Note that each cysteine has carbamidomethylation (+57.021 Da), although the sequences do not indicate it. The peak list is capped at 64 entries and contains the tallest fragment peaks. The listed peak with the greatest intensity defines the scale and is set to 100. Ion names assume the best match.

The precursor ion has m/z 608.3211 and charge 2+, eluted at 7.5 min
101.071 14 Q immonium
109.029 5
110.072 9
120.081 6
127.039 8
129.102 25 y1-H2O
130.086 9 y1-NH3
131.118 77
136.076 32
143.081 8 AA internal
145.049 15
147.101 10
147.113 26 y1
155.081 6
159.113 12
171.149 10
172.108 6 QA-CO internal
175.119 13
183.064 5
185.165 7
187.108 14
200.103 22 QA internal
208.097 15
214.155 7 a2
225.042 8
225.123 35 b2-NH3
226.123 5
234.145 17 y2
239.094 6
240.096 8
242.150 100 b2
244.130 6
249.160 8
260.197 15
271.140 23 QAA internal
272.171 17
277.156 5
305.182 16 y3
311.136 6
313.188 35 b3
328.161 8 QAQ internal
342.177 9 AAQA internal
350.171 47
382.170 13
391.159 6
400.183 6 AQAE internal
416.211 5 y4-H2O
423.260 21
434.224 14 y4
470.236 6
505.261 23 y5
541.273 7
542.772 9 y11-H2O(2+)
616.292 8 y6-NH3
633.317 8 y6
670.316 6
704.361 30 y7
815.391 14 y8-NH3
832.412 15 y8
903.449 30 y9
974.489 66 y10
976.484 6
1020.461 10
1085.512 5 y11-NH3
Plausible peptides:
1) LQAAQAQAEASK (confident)
PTMs: none
Elemental formula: C50H86N16O19
Calculated mass: 1214.6255 Da
Protein: Uncharacterized protein (CHLRE_11g467580v5, A0A2K3D7D0)
Position in protein: 643-654

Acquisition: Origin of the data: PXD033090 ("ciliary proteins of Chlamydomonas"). The sample comes from Chlamydomonas reinhardtii. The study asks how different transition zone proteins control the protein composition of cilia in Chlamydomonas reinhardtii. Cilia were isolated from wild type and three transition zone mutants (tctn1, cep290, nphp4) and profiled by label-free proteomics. Recorded for this sample: strain: 21gr (CC-1690, mt+); genotype: wild type; material: cilia. The digesting enzyme was trypsin. Instrument: Q Exactive HF, HCD.